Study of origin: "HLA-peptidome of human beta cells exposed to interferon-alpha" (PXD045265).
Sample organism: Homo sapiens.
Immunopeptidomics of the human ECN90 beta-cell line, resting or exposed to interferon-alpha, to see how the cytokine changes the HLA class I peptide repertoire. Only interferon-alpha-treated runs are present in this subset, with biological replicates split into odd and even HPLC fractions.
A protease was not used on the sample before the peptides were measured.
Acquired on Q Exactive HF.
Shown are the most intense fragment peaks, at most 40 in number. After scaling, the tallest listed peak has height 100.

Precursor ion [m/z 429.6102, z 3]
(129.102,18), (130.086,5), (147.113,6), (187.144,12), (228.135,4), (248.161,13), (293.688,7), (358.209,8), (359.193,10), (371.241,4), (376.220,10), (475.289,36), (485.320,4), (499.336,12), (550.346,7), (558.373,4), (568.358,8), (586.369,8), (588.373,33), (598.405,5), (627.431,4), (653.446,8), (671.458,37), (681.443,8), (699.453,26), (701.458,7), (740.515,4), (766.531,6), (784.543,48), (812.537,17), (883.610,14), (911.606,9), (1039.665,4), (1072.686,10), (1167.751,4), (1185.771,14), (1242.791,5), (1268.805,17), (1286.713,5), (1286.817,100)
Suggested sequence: TLRKSLLVQTK (confidence 99%)
Modified residues: none
Chemical formula: C57H107N17O16
Monoisotopic mass: 1285.8082 Da
Mass error: +0.5 ppm
Cleavages seen: 10 of 10
Protein: Large ribosomal subunit protein uL3 (RPL3, P39023)
Position in protein: 346-356
Observed mass: 1285.809 Da
Annotated peaks: [(147.113, "y1 +K"), (248.161, "y2 +T"), (376.220, "y3 +Q"), (475.289, "y4 +V"), (588.373, "y5 +L"), (701.458, "y6 +L"), (1072.686, "y9 +RKS"), (1185.771, "y10 +L"), (371.241, "b3 +TLR"), (499.336, "b4 +K"), (586.369, "b5 +S"), (293.688, "b5^2"), (699.453, "b6 +L"), (812.537, "b7 +L"), (911.606, "b8 +V"), (1039.665, "b9 +Q"), (129.102, "y1-18"), (130.086, "y1-17"), (358.209, "y3-18"), (359.193, "y3-17"), (1167.751, "y10-18"), (568.358, "b5-18"), (681.443, "b6-18"), (187.144, "a2"), (558.373, "a5"), (671.458, "a6"), (784.543, "a7"), (883.610, "a8"), (1286.817, "parent"), (228.135, "int(VQ)"), (485.320, "int(LRKS)")]